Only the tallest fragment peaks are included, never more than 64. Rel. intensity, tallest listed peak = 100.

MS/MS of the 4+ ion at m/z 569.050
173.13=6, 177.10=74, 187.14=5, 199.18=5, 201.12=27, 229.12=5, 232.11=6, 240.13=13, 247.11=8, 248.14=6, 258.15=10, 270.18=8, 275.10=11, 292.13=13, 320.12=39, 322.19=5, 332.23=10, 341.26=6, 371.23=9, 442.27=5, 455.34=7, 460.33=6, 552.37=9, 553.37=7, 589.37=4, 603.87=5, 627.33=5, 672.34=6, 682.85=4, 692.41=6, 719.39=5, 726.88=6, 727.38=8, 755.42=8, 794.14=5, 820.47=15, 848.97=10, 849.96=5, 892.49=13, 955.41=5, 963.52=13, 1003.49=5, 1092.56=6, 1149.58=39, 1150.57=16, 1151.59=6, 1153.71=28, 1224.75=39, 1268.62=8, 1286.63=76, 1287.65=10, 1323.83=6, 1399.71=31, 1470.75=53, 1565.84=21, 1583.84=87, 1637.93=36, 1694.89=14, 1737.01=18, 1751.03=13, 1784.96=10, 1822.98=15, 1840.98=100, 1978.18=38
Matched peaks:
| m/z | ion |
|---|---|
| 332.23 | y3 +GKK |
| 460.33 | y4 +K |
| 589.37 | y5 +E |
| 963.52 | y9 |
| 1092.56 | y10 +E |
| 1149.58 | y11 +G |
| 1286.63 | y12 +H |
| 1399.71 | y13 +L |
| 1470.75 | y14 +A |
| 1583.84 | y15 +L |
| 848.97 | y16^2+ +L |
| 892.49 | y17^2+ +S |
| 1840.98 | y18 +G |
| 320.12 | b2 +FD(cam) |
| 1268.62 | y12-H2O |
| 726.88 | y14-H2O^2+ |
| 1565.84 | y15-H2O |
| 1822.98 | y18-H2O |
| 672.34 | b6-H2O |
| 292.13 | a2 |
| 173.13 | internal-SL-CO |
| 201.12 | internal-SL |
| 240.13 | internal-EK-H2O |
| 258.15 | internal-EK |
| 322.19 | internal-ALH |
| 371.23 | internal-LGSL |
Peptide matches:
* FD(cam)LGSLLALHGEGSTEEKGKK | 0.55
* (cam)-FDLGSLLALHGEGSTEEKGKK | 0.20
The peaks do not settle the modification site.
Observed mass: 2272.171 Da

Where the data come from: Organism(s): Candida albicans. Recorded for this sample: strain: T0; genotype: wild type; material: cells; medium: YPD; time: exponential phase (OD 1.0-1.5). Proteolysis: trypsin. The spectra were recorded on Q Exactive.